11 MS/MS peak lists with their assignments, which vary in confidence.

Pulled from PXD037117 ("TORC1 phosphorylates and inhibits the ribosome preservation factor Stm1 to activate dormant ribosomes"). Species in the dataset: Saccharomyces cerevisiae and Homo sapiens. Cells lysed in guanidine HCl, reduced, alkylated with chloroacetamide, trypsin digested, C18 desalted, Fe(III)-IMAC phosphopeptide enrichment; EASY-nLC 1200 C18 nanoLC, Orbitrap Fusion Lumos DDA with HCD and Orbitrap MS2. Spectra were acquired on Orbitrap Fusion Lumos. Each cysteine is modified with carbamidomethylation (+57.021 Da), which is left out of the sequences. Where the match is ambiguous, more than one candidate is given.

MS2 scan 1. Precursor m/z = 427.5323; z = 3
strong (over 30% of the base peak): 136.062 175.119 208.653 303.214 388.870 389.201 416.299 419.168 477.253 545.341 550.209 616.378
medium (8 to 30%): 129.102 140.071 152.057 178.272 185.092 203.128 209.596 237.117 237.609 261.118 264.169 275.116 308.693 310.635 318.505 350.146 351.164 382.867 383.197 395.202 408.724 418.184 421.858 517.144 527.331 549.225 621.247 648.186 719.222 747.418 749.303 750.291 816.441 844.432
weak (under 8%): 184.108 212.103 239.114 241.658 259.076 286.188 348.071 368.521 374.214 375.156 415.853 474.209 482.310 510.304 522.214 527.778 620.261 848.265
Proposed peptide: QTHS(+79.97)MAELKR (99%)
Ion assignments: 175.119 [y1], 303.214 [y2], 416.299 [y3], 208.653 [y3 2+], 545.341 [y4], 616.378 [y5], 308.693 [y5 2+], 747.418 [y6], 374.214 [y6 2+], 351.164 [y8 3+], 286.188 [y2-NH3], 527.331 [y4-H2O], 264.169 [y4-H2O 2+], 816.441 [y7-H3PO4], 408.724 [y7-H3PO4 2+], 477.253 [y8-H3PO4 2+], 527.778 [y9-H3PO4 2+], 212.103 [b2-H2O], 350.146 [b3-NH3], 517.144 [b4-NH3], 259.076 [b4-NH3 2+], 648.186 [b5-NH3], 719.222 [b6-NH3], 848.265 [b7-NH3], 421.858 [precursor-NH3 3+], 239.114 [TH internal]

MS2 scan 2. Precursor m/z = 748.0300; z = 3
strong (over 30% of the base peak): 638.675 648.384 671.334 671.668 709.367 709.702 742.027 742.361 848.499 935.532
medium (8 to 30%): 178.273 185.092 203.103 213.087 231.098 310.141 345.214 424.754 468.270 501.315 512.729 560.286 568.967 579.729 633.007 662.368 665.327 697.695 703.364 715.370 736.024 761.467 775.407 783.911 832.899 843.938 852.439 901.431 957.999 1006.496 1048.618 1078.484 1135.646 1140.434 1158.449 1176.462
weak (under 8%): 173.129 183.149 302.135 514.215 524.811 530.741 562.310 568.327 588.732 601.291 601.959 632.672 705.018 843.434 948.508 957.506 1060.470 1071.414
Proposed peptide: ETPLHSS(+79.97)SSTSLSSLFRPTK (40%); ETPLHSSS(+79.97)STSLSSLFRPTK (35%); ETPLHS(+79.97)SSSTSLSSLFRPTK (15%); ETPLHSSSS(+79.97)TSLSSLFRPTK (10%)
The fragments leave the site open.
Ion assignments, taking the likeliest candidate: 345.214 [y3], 501.315 [y4], 648.384 [y5], 761.467 [y6], 848.499 [y7], 424.754 [y7 2+], 935.532 [y8], 468.270 [y8 2+], 1048.618 [y9], 524.811 [y9 2+], 1135.646 [y10], 568.327 [y10 2+], 662.368 [y12 2+], 832.899 [y15 2+], 901.431 [y16 2+], 1006.496 [y18 2+], 671.334 [y18 3+], 705.018 [y19 3+], 231.098 [b2], 665.327 [b6], 783.911 [y15-H3PO4 2+], 852.439 [y16-H3PO4 2+], 957.506 [y18-H3PO4 2+], 213.087 [b2-H2O], 310.141 [b3-H2O], 560.286 [b5-H2O], 1176.462 [b11-H2O], 588.732 [b11-H2O 2+], 203.103 [a2], 715.370 [precursor-H3PO4 3+], 742.027 [precursor-H2O 3+], 742.361 [precursor-NH3 3+], 671.668 [y18 3+ isotope], 957.999 [y18-H3PO4 2+ isotope]

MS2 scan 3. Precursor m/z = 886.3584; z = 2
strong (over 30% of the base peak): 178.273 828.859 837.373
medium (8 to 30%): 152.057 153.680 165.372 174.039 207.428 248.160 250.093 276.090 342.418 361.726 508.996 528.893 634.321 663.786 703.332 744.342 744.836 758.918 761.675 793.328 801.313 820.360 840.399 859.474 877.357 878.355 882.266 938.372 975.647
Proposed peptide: unassigned

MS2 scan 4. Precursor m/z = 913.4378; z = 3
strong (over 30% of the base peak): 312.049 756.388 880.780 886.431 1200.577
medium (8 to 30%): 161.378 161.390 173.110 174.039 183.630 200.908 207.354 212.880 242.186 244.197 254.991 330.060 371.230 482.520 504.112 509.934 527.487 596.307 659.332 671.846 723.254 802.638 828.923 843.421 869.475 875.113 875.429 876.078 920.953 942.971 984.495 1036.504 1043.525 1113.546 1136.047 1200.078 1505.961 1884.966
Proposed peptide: no confident match

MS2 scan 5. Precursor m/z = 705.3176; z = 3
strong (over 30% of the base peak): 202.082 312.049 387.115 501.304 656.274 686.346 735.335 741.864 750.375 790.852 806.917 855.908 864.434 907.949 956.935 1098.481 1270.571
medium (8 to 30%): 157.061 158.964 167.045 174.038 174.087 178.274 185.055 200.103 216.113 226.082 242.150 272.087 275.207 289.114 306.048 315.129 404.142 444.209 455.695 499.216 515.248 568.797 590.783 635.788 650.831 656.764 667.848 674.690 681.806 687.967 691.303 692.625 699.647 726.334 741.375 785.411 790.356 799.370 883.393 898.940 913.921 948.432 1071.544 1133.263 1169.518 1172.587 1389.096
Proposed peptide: SNSDLQAQTASQSQS(+79.97)PEKK (90%); SNSDLQAQTASQS(+79.97)QSPEKK (10%)
The fragments leave the site open.
Ion assignments, taking the likeliest candidate: 275.207 [y2], 501.304 [y4], 883.393 [y7], 1098.481 [y9], 1169.518 [y10], 1270.571 [y11], 635.788 [y11 2+], 735.335 [y13 2+], 799.370 [y14 2+], 855.908 [y15 2+], 956.935 [y17 2+], 202.082 [b2], 289.114 [b3], 404.142 [b4], 242.150 [y4-H2O 2+], 785.411 [y7-H3PO4], 1071.544 [y10-H3PO4], 1172.587 [y11-H3PO4], 650.831 [y12-H3PO4 2+], 691.303 [y12-NH3 2+], 686.346 [y13-H3PO4 2+], 726.334 [y13-H2O 2+], 750.375 [y14-H3PO4 2+], 790.356 [y14-H2O 2+], 790.852 [y14-NH3 2+], 806.917 [y15-H3PO4 2+], 864.434 [y16-H3PO4 2+], 907.949 [y17-H3PO4 2+], 185.055 [b2-NH3], 272.087 [b3-NH3], 387.115 [b4-NH3], 499.216 [b5-H2O], 174.087 [a2], 699.647 [precursor-NH3 3+], 200.103 [QA internal], 444.209 [SDLQ internal]

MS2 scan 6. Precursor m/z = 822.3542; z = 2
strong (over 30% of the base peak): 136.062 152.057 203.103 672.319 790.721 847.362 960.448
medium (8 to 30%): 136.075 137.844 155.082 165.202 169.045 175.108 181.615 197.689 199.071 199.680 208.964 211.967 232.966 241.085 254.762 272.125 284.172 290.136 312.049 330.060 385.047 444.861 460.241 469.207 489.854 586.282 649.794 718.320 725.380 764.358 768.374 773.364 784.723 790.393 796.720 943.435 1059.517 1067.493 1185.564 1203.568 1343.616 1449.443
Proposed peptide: TTSAGS(+79.97)VLEDTSMHK (50%); TTS(+79.97)AGSVLEDTSMHK (45%)
The fragments leave the site open.
Ion assignments, taking the likeliest candidate: 284.172 [y2], 718.320 [y6], 847.362 [y7], 960.448 [y8], 1059.517 [y9], 203.103 [b2], 290.136 [b3], 1185.564 [y11-H3PO4], 1343.616 [y13-H3PO4], 672.319 [y13-H3PO4 2+], 272.125 [b3-H2O], 586.282 [b7-H3PO4], 943.435 [b10-H3PO4], 175.108 [a2], 773.364 [precursor-H3PO4 2+]

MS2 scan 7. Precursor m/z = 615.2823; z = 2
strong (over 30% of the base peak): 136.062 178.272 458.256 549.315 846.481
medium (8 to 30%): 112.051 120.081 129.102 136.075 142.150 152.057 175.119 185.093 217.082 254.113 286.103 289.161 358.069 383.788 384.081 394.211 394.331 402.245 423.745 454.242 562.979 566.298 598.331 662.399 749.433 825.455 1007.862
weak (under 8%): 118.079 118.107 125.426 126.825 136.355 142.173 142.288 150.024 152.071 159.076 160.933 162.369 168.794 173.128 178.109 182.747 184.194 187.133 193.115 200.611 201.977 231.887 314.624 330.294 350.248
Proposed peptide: SES(+79.97)PSIFLNR (99%)
Ion assignments: 175.119 [y1], 289.161 [y2], 402.245 [y3], 549.315 [y4], 662.399 [y5], 749.433 [y6], 846.481 [y7], 423.745 [y7 2+], 217.082 [b2], 384.081 [b3], 458.256 [y8-H3PO4 2+], 286.103 [b3-H3PO4], 566.298 [precursor-H3PO4 2+], 185.093 [PS internal], 120.081 [F immonium]

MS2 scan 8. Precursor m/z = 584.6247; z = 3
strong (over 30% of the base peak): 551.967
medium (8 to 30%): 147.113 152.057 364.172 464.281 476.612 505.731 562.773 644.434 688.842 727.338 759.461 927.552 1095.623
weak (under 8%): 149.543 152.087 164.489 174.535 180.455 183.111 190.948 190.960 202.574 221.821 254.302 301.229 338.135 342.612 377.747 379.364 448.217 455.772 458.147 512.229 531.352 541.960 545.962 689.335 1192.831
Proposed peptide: no peptide assigned

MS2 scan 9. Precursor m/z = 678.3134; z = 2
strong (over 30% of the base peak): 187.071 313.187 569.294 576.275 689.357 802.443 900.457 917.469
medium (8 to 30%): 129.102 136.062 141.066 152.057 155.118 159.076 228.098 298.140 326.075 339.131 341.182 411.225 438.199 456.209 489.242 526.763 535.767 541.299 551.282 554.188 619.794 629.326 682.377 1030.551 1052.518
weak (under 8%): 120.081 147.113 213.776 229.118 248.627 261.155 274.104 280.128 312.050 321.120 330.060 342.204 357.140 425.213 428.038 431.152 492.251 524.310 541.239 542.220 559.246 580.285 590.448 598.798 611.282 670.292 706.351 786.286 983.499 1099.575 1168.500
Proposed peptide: TGS(+79.97)IDLISNNNK (90%); T(+79.97)GSIDLISNNNK (5%)
The fragments leave the site open.
Ion assignments, taking the likeliest candidate: 147.113 [y1], 261.155 [y2], 489.242 [y4], 576.275 [y5], 689.357 [y6], 802.443 [y7], 917.469 [y8], 1030.551 [y9], 159.076 [b2], 326.075 [b3], 554.188 [b5], 129.102 [y1-H2O], 559.246 [y5-NH3], 1099.575 [y10-H3PO4], 141.066 [b2-H2O], 228.098 [b3-H3PO4], 341.182 [b4-H3PO4], 456.209 [b5-H3PO4], 569.294 [b6-H3PO4], 682.377 [b7-H3PO4], 629.326 [precursor-H3PO4 2+], 229.118 [ID internal], 342.204 [IDL internal]

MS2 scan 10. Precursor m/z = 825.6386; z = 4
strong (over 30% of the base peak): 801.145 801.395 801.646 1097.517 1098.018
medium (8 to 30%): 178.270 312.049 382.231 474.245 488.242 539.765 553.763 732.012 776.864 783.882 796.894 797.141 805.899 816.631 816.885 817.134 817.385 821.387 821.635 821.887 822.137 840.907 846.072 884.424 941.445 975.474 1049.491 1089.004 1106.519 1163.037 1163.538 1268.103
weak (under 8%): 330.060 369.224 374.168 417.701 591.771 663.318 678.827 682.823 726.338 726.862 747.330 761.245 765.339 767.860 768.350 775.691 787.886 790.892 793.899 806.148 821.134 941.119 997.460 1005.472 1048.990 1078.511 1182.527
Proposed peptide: no reliable match

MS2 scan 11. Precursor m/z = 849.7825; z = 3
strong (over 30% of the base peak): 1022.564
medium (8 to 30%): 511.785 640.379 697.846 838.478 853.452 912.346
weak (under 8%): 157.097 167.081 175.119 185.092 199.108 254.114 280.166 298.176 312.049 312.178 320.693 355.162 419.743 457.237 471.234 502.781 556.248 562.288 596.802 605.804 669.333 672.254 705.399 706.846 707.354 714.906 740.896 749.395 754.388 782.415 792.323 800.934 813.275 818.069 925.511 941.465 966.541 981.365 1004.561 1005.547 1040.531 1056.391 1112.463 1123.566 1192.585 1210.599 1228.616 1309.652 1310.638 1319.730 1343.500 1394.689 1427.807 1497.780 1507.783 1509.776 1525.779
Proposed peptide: unidentified